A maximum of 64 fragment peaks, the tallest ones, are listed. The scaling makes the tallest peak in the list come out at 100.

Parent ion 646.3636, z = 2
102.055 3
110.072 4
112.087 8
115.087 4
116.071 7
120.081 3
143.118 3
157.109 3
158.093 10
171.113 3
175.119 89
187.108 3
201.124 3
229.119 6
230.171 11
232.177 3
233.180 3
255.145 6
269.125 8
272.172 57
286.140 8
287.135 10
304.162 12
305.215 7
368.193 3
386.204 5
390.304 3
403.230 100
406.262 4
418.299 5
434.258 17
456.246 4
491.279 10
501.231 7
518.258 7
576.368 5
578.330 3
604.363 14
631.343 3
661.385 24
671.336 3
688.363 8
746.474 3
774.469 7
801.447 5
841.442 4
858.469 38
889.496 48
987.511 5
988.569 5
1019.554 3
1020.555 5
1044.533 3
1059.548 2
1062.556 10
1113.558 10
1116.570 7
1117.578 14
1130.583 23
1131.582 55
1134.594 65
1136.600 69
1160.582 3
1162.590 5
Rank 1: [TMTpro]-EGLGLDVER, 99%
Mods: a TMTpro tag on the N-terminus
Theoretical neutral mass: 1290.7104 Da
Error: +1.7 ppm
Explained intensity: 54%
Bonds covered: 8 of 8
Species: Homo sapiens
Peak identities:
- 175.119: y1
- 304.162: y2
- 403.230: y3
- 518.258: y4
- 631.343: y5
- 688.363: y6
- 801.447: y7
- 858.469: y8
- 434.258: b1
- 491.279: b2
- 604.363: b3
- 661.385: b4
- 774.469: b5
- 889.496: b6
- 988.569: b7
- 157.109: y1-H2O
- 158.093: y1-NH3
- 287.135: y2-NH3
- 386.204: y3-NH3
- 501.231: y4-NH3
- 671.336: y6-NH3
- 841.442: y8-NH3
- 406.262: a1
- 576.368: a3
- 746.474: a5
- 143.118: internal GL-CO
- 171.113: internal GL
- 201.124: internal LD-CO
- 229.119: internal LD
- 286.140: internal GLD
- 102.055: imm E
- 112.087: imm R-NH3
- 305.215: cleaved tag

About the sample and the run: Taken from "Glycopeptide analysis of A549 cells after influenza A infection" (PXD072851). Cells lysed in strong lysis buffer, trypsin digestion, TMT labelling, glycopeptide enrichment with phenylboronic acid beads (glyco proteome), off-line pre-fractionation, nano-LC-MS/MS on Orbitrap (Q Exactive Plus / Exploris 480). The sample: organism: Homo sapiens; influenza A virus; strain: A549; material: cells; fraction: F13. The enzyme used for digestion was trypsin. Precursor fragmentation: HCD.